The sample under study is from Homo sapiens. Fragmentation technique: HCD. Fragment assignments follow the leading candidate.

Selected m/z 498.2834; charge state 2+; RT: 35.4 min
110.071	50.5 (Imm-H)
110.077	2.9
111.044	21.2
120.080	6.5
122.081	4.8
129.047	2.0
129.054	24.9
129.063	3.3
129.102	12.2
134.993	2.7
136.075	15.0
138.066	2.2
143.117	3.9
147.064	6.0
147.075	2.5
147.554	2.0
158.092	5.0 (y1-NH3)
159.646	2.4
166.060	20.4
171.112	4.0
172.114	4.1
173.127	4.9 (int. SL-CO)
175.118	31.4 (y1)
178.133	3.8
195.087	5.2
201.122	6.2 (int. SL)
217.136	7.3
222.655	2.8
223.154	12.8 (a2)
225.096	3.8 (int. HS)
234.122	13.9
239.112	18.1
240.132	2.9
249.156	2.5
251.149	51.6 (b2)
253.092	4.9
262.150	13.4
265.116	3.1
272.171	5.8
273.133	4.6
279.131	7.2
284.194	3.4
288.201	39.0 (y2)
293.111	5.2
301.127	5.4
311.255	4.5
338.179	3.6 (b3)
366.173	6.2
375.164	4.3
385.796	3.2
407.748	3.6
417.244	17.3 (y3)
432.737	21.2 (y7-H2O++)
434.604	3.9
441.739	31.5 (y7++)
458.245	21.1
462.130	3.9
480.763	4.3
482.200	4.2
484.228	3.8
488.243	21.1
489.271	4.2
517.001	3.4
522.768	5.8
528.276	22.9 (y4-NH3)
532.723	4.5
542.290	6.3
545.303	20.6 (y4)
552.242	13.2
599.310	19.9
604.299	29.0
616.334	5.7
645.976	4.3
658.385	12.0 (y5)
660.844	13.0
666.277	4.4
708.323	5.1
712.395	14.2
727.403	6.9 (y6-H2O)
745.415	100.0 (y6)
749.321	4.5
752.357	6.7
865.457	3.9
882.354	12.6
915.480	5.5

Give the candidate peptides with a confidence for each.
- LHSLQEIR | 99%

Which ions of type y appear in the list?
y1, y2, y3, y4, y5, y6 and y7.